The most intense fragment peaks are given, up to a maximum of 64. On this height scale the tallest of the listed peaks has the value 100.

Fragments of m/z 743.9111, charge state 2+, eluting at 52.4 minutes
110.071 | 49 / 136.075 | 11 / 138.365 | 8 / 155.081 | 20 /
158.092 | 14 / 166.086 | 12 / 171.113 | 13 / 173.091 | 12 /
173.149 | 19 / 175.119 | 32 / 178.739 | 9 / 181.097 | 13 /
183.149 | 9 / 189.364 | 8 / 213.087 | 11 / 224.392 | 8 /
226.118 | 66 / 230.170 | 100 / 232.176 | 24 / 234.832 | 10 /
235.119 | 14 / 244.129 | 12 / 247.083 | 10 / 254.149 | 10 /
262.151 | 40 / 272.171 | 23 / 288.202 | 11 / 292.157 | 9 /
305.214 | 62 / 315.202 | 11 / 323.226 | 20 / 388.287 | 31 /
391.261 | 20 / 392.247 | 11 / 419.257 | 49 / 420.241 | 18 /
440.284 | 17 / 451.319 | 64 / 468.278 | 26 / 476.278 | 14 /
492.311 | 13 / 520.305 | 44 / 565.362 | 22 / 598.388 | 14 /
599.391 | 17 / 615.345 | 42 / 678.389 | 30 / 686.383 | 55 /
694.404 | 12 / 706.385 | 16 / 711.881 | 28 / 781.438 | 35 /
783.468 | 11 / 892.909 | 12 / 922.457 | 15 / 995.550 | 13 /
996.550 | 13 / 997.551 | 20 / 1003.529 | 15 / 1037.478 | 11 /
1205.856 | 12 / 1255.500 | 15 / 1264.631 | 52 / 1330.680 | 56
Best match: (tmtpro)-NTWSENK(tmtpro) (0.99)
Mass error: +0.2 ppm
Cleavages seen: 6 of 6
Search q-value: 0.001
Source protein: Papillary Renal Cell carcinoma (Translocation-associated) (Prcc, Q9EQC8)
Protein's organism: Mus musculus
Observed mass: 1485.808 Da
Order not fixed by the main ion series: none
Interpreted peaks: 305.21 [whole tag], 391.26 [a1+], 419.26 [b1+], 451.32 [y1+], 492.31 [a2+], 520.31 [b2+], 565.36 [y2+], 678.39 [a3+], 694.40 [y3+], 706.39 [b3+], 781.44 [y4+], 922.46 [b5+]

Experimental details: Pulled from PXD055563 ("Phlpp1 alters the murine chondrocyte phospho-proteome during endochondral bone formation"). The sample material stems from Mus musculus. Sample details: material: chondrocytes; extract: total protein (unenriched); fraction: 05. For digestion, trypsin was used. Instrument used: Orbitrap Fusion Lumos.